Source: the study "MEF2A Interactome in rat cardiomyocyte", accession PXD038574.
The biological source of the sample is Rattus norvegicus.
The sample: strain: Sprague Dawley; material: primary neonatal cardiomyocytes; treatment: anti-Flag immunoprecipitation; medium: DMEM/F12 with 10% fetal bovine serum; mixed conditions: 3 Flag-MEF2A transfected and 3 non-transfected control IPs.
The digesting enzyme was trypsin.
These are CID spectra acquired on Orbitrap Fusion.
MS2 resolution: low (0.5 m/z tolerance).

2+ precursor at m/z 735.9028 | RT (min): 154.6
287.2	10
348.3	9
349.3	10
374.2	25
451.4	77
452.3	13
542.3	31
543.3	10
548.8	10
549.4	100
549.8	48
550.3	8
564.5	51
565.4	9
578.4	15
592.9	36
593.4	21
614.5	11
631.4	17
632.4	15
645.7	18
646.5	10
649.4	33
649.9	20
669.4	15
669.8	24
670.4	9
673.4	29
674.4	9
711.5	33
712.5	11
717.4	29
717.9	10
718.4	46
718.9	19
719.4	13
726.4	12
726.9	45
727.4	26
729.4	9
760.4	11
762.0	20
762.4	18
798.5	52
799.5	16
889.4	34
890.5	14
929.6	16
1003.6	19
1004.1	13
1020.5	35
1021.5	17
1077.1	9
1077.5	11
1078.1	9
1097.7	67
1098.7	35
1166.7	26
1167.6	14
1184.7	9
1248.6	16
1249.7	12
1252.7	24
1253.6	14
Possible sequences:
1. (ac)-MLSPAMSFLK(itraq8) (very strong)
Modifications: acetylation on the N-terminus and an iTRAQ 8-plex tag on K10
Chemical formula: C60[13C]7H111N14[15N]O17S2
Error: -1.3 ppm
Explained intensity: 59%
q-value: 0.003
Protein: Methylosome subunit pICln (Clns1a, F7FFE2)
Residues: 1-10
Fragment matches: {"y1": 451.4, "y2": 564.5, "y3": 711.5, "y4": 798.5, "y5": 929.6, "y7": 1097.7, "y7(2+)": 549.4, "y8": 1184.7, "y8(2+)": 592.9, "y9(2+)": 649.4, "b2": 287.2, "b3": 374.2, "b5": 542.3, "b6": 673.4, "b7": 760.4, "b9": 1020.5, "y8-18": 1166.7, "b8-18": 889.4, "prec-18(2+)": 726.9, "y1 13C": 452.3, "b5 13C": 543.3, "y2 13C": 565.4, "b6 13C": 674.4, "y3 13C": 712.5, "y4 13C": 799.5, "b8-18 13C": 890.5, "b9 13C": 1021.5, "y7 13C": 1098.7}